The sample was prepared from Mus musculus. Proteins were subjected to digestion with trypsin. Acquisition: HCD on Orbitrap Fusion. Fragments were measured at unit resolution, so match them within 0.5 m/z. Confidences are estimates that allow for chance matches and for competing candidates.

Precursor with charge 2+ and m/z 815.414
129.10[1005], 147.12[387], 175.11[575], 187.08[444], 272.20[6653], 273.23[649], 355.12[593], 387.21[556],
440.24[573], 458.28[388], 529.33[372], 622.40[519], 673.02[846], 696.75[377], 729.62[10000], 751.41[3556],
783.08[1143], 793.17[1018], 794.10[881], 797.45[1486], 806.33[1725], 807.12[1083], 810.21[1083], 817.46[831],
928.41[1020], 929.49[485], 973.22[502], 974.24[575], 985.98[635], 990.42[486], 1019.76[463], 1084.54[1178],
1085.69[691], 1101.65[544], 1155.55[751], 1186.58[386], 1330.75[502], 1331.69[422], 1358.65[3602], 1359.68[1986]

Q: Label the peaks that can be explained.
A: 175.11 [y1 +R] | 272.20 [y2 +P] | 1101.65 [y10] | 622.40 [y12++ +AA] | 673.02 [y13++ +T] | 729.62 [y14++ +I] | 387.21 [b4] | 458.28 [b5 +A] | 529.33 [b6 +A] | 1358.65 [b14] | 928.41 [y8-NH3] | 1084.54 [y10-NH3] | 1155.55 [y11-NH3] | 440.24 [b5-H2O] | 1330.75 [a14] | 806.33 [parent-H2O++] | 929.49 [y8-NH3 iso1] | 1085.69 [y10-NH3 iso1] | 1359.68 [b14 iso1]

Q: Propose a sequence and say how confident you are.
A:
- GDITAAGVTEASREPR - 0.99

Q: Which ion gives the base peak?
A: The peak at m/z 729.62 is the ion y14++, which here means the last 14 residues (ITAAGVTEASREPR), charge 2+.